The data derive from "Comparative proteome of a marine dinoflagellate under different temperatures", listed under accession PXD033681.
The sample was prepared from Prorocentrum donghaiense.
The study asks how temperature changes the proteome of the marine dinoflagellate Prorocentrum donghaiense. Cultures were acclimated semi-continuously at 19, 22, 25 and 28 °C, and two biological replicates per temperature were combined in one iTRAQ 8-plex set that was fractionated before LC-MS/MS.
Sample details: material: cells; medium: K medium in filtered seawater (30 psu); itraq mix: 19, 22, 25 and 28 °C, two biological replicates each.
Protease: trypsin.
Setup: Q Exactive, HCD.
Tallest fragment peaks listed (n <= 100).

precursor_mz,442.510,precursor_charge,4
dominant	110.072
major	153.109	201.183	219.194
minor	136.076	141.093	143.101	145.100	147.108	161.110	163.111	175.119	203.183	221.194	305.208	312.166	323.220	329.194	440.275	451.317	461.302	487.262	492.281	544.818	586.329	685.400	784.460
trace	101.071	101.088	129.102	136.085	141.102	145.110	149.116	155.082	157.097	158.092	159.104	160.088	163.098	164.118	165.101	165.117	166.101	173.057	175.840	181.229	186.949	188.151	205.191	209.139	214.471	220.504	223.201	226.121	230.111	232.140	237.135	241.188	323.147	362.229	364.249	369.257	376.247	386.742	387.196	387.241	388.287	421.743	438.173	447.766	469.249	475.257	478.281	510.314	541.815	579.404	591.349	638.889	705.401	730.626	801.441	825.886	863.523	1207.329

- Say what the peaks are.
  - 175.119: y1 +R
- 232.140: y2 +G
- 329.194: y3 +P
- 165.101: y3²⁺
- 487.262: y5 +GT
- 586.329: y6 +V
- 685.400: y7 +V
- 784.460: y8 +V
- 492.281: b6²⁺
- 541.815: b7²⁺ +V
- 591.349: b8²⁺ +V
- 158.092: y1-NH3
- 312.166: y3-NH3
- 469.249: y5-H2O
- 323.147: int GQH
- 438.173: int DGQH
- 101.071: imm Q
- 110.072: imm H

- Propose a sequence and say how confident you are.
  LK(itraq8)DGQHVVVGTPGR
Estimated probability: 0.99

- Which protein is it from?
  RNA helicase (PCOR1329_LOCUS36943, A0ABN9TB50, Prorocentrum cordatum), residues 133 to 146; number of other genes with the same peptide: 1.

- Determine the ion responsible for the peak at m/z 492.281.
  The annotation at m/z 492.281 is b6²⁺, which stands for the first 6 residues (LKDGQH), charge 2+.

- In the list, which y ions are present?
  y1, y2, y3, y5, y6, y7 and y8.